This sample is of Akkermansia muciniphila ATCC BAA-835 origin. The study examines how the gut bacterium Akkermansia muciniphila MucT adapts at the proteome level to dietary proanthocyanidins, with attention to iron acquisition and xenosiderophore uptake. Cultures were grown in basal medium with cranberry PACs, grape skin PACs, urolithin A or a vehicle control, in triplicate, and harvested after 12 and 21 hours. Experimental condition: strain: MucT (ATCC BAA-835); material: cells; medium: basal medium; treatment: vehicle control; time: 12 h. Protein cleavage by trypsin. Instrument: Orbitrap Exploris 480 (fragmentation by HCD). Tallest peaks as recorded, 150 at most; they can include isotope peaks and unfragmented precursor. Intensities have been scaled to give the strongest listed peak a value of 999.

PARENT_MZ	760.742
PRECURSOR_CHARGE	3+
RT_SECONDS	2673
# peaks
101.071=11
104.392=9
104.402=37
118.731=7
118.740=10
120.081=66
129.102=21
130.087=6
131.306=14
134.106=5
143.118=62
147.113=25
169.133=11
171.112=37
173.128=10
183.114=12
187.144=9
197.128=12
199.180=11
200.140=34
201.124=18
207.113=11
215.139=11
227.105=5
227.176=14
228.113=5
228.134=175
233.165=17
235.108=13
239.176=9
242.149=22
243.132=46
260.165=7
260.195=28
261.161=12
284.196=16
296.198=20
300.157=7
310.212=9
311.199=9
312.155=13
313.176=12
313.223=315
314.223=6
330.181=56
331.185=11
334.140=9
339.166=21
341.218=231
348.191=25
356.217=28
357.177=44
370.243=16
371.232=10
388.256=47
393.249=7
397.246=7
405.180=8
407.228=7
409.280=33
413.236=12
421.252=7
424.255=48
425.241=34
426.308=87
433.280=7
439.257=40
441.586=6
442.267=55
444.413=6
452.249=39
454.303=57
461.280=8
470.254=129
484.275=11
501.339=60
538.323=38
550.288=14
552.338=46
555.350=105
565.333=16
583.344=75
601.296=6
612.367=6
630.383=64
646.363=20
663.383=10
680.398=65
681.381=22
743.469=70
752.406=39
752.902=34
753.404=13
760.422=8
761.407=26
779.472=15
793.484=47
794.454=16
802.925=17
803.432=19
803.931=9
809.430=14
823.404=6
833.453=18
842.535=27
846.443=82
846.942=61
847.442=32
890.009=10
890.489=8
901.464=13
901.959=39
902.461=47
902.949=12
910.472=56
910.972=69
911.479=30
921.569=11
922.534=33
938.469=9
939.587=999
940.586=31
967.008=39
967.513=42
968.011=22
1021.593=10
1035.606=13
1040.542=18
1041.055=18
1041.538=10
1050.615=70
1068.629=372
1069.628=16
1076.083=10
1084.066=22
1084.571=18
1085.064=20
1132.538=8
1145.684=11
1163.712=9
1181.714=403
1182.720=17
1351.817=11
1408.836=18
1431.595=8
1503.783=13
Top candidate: ISFLQSTPDFGREGMLQLLK, likely; ISFLQSTPDFGREGMLLQLK, long shot
Precursor neutral mass: 2279.204 Da
Fragment ions (best match):
mz,ion
101.071,imm Q
120.081,imm F
129.102,y1-H2O+
130.087,y1-NH3+
147.113,y1+
173.128,a2+
183.114,b2-H2O+
187.144,y3++
201.124,b2+
260.195,y2+
330.181,b3-H2O+
331.185,b3-H2O+ isotope
348.191,b3+
433.280,a4+
461.280,b4+
501.339,y4+
646.363,y11++
752.406,y13++
752.902,y13++ isotope
753.404,y13++ 2nd isotope
802.925,y14++
803.432,y14++ isotope
803.931,y14++ 2nd isotope
846.443,y15++
846.942,y15++ isotope
847.442,y15++ 2nd isotope
901.464,y16-H2O++
901.959,y16-NH3++
902.461,y16-NH3++ isotope
910.472,y16++
910.972,y16++ isotope
911.479,y16++ 2nd isotope
967.008,y17++
967.513,y17++ isotope
968.011,y17++ 2nd isotope
1040.542,y18++
1084.066,y19++
1084.571,y19++ isotope
1085.064,y19++ 2nd isotope
1503.783,y13+